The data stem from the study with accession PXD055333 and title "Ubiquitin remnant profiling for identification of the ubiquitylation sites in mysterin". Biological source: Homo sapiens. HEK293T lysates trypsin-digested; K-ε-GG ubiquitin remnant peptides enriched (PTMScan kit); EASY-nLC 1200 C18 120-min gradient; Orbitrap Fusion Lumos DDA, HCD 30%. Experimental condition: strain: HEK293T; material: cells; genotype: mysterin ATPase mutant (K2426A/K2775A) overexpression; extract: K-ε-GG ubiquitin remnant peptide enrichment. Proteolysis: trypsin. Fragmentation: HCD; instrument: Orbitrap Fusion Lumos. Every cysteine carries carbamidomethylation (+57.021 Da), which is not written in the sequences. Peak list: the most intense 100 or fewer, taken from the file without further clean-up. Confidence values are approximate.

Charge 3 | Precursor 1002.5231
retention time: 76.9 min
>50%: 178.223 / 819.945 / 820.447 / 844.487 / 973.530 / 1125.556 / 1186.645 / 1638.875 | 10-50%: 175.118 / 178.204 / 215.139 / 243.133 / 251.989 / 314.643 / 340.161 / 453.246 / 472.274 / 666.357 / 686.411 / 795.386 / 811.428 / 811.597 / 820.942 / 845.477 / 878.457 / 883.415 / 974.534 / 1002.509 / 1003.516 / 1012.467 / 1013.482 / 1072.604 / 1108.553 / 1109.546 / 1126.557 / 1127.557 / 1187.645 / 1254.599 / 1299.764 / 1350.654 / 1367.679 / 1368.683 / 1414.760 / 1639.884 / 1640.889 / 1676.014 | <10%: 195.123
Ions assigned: {"175.118": "y1", "215.139": "a2", "243.133": "b2", "340.161": "int(PGAN)", "453.246": "int(PGANL)", "686.411": "y6", "811.428": "y16-NH3++", "819.945": "y16++", "820.447": "y16++ M+1", "820.942": "y16++ M+2", "844.487": "y8", "973.530": "y9", "974.534": "y9 M+1", "1072.604": "y10", "1125.556": "b9", "1126.557": "b9 M+1", "1127.557": "b9 M+2", "1186.645": "y11", "1187.645": "y11 M+1", "1254.599": "b10", "1350.654": "b11-NH3", "1367.679": "b11", "1368.683": "b11 M+1", "1638.875": "y16", "1639.884": "y16 M+1", "1640.889": "y16 M+2"}
Sequences that fit:
1) EIPTNK[+114.0429]QEAEIPGANLNVEGTSTPLLR, probability 0.90
Modified residues: a diglycine remnant of ubiquitin on K6 | Molecular formula: C128H213N37O46 | Monoisotopic mass: 3004.5465 Da | Intensity explained: 71% | Bonds covered: 10 of 26 | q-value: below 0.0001 | Order taken from the database: E1-I2, P3-A9, P12-L16, G20-T21, S22-L26